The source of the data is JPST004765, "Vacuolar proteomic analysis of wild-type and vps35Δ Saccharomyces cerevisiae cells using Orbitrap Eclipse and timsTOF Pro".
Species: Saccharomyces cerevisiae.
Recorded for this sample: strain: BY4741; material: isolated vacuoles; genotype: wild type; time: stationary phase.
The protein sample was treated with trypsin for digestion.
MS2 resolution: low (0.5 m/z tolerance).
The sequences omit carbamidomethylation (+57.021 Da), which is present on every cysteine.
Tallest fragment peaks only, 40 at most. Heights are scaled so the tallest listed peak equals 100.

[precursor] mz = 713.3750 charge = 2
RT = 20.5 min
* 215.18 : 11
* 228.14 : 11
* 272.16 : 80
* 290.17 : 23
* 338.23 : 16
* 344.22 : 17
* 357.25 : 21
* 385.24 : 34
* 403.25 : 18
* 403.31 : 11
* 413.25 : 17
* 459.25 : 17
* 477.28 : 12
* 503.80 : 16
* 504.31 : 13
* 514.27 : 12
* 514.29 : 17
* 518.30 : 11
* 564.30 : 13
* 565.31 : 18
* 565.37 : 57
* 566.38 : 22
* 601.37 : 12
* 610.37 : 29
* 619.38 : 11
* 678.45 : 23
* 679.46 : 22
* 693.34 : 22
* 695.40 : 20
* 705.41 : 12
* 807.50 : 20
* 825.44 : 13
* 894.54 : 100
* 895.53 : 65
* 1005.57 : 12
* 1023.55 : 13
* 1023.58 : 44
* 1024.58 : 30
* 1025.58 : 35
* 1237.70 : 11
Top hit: STTLESELYAIAK
Confidence in the match: firm
Competing matches: none close
Theoretical neutral mass: 1424.7399 Da
Error: -3.1 ppm
Explained intensity: 62%
Bonds covered: 7 of 12
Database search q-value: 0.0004
Species: Saccharomyces cerevisiae
Observed mass: 1424.735 Da
Order taken from the database: S1-T2, Y9-K13
Peak identities:
m/z 565.37: y5
m/z 678.45: y6
m/z 807.50: y7
m/z 894.54: y8
m/z 1023.58: y9
m/z 1237.70: y11
m/z 290.17: b3
m/z 403.25: b4
m/z 1005.57: y9-H2O
m/z 610.37: y11-H2O++
m/z 272.16: b3-H2O
m/z 385.24: b4-H2O
m/z 514.29: b5-H2O
m/z 601.37: b6-H2O
m/z 504.31: a5
m/z 619.38: b6 or y11++
m/z 566.38: y5 M+1
m/z 895.53: y8 M+1